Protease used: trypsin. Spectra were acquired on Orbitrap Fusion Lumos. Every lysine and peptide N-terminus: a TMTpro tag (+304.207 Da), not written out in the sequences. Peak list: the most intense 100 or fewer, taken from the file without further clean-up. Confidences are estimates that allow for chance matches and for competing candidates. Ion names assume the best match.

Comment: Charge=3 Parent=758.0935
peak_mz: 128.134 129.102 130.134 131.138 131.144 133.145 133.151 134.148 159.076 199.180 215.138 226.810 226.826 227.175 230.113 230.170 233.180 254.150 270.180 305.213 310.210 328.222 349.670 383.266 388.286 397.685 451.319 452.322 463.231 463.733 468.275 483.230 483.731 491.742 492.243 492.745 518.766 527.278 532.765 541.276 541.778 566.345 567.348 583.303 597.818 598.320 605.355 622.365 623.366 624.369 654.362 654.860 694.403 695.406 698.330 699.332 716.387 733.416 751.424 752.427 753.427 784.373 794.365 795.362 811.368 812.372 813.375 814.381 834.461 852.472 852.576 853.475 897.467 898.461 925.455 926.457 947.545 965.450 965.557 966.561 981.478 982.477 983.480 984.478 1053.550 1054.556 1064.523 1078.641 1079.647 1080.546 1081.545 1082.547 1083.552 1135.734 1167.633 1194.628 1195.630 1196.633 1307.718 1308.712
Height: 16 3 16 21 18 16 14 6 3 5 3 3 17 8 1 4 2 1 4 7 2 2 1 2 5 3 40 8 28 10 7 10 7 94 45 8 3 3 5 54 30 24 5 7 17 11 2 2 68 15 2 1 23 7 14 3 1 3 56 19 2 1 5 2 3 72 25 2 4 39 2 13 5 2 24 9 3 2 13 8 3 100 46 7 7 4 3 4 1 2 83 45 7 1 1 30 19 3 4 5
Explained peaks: 451.319 is y1+, 566.345 is y2+, 623.366 is y3+, 694.403 is y4+, 751.424 is y5+, 852.472 is y6+, 965.557 is y7+, 1078.641 is y8+, 468.275 is b1+, 583.303 is b2+, 698.330 is b3+, 812.372 is b4+, 925.455 is b5+, 982.477 is b6+, 1081.545 is b7+, 1194.628 is b8+, 1307.718 is b9+, 605.355 is y3-H2O+, 733.416 is y5-H2O+, 834.461 is y6-H2O+, 947.545 is y7-H2O+, 794.365 is b4-H2O+, 965.450 is b6-NH3+, 1064.523 is b7-NH3+, 784.373 is a4+, 1053.550 is a7+, 159.076 is int TG, 199.180 is int II-CO, 215.138 is int LT, 227.175 is int II, 230.113 is int TGA, 270.180 is int IGV, 310.210 is int ILT-H2O, 328.222 is int ILT, 383.266 is int IGVI, 305.213 is tag ion, 128.134 is reporter, 130.134 is reporter, 131.138 is reporter, 131.144 is reporter, 133.145 is reporter, 133.151 is reporter, 134.148 is reporter, 452.322 is y1+ M+1, 567.348 is y2+ M+1, 624.369 is y3+ M+1, 695.406 is y4+ M+1, 699.332 is b3+ M+1, 752.427 is y5+ M+1, 753.427 is y5+ M+2, 795.362 is b4-H2O+ M+1, 813.375 is b4+ M+1, 814.381 is b4+ M+2, 853.475 is y6+ M+1, 926.457 is b5+ M+1, 966.561 is y7+ M+1, 983.480 is b6+ M+1, 984.478 is b6+ M+2, 1054.556 is a7+ M+1, 1079.647 is y8+ M+1, 1082.547 is b7+ M+1, 1083.552 is b7+ M+2, 1195.630 is b8+ M+1, 1196.633 is b8+ M+2, 1308.712 is b9+ M+1
Candidate peptides:
1. YDDNIGVIILTGAGDK - 99%
Modified residues: only the fixed ones
Mass error: -0.9 ppm
Share of listed intensity explained: 73%
Bonds covered: 15 of 15
Neutral mass: 2271.259 Da